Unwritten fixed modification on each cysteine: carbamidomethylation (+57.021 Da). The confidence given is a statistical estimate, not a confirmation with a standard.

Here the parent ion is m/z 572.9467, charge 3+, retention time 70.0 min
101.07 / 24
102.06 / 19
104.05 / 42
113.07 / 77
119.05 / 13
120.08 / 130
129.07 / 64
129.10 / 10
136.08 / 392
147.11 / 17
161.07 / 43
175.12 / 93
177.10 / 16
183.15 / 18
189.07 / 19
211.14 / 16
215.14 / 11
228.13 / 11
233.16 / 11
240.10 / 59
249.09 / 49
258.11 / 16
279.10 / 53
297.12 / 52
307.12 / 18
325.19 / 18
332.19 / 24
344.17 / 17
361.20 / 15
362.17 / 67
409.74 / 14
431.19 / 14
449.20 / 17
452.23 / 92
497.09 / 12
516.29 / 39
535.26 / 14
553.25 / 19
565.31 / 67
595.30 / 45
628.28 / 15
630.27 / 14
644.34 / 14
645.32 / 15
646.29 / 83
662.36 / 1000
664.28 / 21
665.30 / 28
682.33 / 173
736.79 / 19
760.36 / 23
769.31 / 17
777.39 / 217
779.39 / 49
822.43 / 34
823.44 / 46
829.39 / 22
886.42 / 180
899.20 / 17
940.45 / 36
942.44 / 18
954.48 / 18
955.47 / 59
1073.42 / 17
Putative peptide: M[Oxidation]TISSQLYDPLNYR
How sure: 99%
Monoisotopic mass: 1715.8189 Da
From protein: Male fertility factor kl3 (kl-3, A8Y5B7)
Position in protein: 514-527
Protein's organism: Drosophila melanogaster
Fragment annotation:
101.07 / 24 <Imm-Q>
102.06 / 19 <n/a>
104.05 / 42 <Imm-M>
113.07 / 77 <n/a>
119.05 / 13 <n/a>
120.08 / 130 <n/a>
129.07 / 64 <n/a>
129.10 / 10 <n/a>
136.08 / 392 <Imm-Y>
147.11 / 17 <n/a>
161.07 / 43 <n/a>
175.12 / 93 <y1>
177.10 / 16 <n/a>
183.15 / 18 <int PL-CO>
189.07 / 19 <n/a>
211.14 / 16 <int PL>
215.14 / 11 <int TI>
228.13 / 11 <int LN>
233.16 / 11 <n/a>
240.10 / 59 <n/a>
249.09 / 49 <b2>
258.11 / 16 <n/a>
279.10 / 53 <int YD>
297.12 / 52 <n/a>
307.12 / 18 <n/a>
325.19 / 18 <int PLN>
332.19 / 24 <n/a>
344.17 / 17 <b3-H2O>
361.20 / 15 <n/a>
362.17 / 67 <b3>
409.74 / 14 <n/a>
431.19 / 14 <b4-H2O>
449.20 / 17 <b4>
452.23 / 92 <y3>
497.09 / 12 <n/a>
516.29 / 39 <n/a>
535.26 / 14 <n/a>
553.25 / 19 <n/a>
565.31 / 67 <y4>
595.30 / 45 <n/a>
628.28 / 15 <n/a>
630.27 / 14 <n/a>
644.34 / 14 <n/a>
645.32 / 15 <n/a>
646.29 / 83 <b6-H2O>
662.36 / 1000 <y5>
664.28 / 21 <n/a>
665.30 / 28 <n/a>
682.33 / 173 <n/a>
736.79 / 19 <n/a>
760.36 / 23 <b7-NH3>
769.31 / 17 <n/a>
777.39 / 217 <b7>
779.39 / 49 <n/a>
822.43 / 34 <n/a>
823.44 / 46 <n/a>
829.39 / 22 <n/a>
886.42 / 180 <n/a>
899.20 / 17 <n/a>
940.45 / 36 <b8>
942.44 / 18 <n/a>
954.48 / 18 <n/a>
955.47 / 59 <n/a>
1073.42 / 17 <n/a>

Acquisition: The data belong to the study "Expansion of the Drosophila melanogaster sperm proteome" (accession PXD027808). Taxon: Drosophila melanogaster. Conditions of this sample: strain: w1118; material: sperm from seminal vesicles; time: 7 days old; medium: cornmeal medium. The proteins underwent trypsin digestion. MS used: Q Exactive.